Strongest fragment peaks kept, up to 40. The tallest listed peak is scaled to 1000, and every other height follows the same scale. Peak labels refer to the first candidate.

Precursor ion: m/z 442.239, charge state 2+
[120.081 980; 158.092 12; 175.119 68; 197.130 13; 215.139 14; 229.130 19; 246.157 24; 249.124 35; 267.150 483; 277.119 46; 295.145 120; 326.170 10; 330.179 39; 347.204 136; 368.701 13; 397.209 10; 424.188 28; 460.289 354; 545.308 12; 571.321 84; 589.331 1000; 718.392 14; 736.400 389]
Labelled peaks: 175.119 y1 | 246.157 y2 | 347.204 y3 | 460.289 y4 | 589.331 y5 | 736.400 y6 | 368.701 y6^2+ | 295.145 b2 | 424.188 b3 | 158.092 y1-NH3 | 229.130 y2-NH3 | 330.179 y3-NH3 | 571.321 y5-H2O | 718.392 y6-H2O | 267.150 a2 | 197.130 int. IT-H2O | 215.139 int. IT | 249.124 int. FE-CO | 277.119 int. FE | 120.081 Imm-F
Match: FFEITAR, probability 99%
PTMs: none | Formula: C42H62N10O11 | Calculated mass: 882.4600 Da | Explained intensity: 99% | Bond coverage: 6 of 6 | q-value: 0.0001 | Protein match: 2-hydroxyglutaryl-CoA dehydratase (Component A) related protein (MMP0608, Q6LZL6) | Taxon: Methanococcus maripaludis | Precursor neutral mass: 882.463 Da | Residues whose order the peaks leave open: none

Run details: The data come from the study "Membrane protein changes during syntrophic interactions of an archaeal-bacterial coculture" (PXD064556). Species in the dataset: Nitratidesulfovibrio vulgaris str. Hildenborough and Methanococcus maripaludis S2. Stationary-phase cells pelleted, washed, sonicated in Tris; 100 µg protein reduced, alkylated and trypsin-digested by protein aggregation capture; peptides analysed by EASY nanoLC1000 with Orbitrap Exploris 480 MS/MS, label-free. Sample details: treatment: monoculture; material: whole cells; medium: CCMA medium, anaerobic, 37 °C; time: stationary phase. Digestion protease: trypsin. Instrument used: Orbitrap Exploris 480. Fragmentation used: HCD.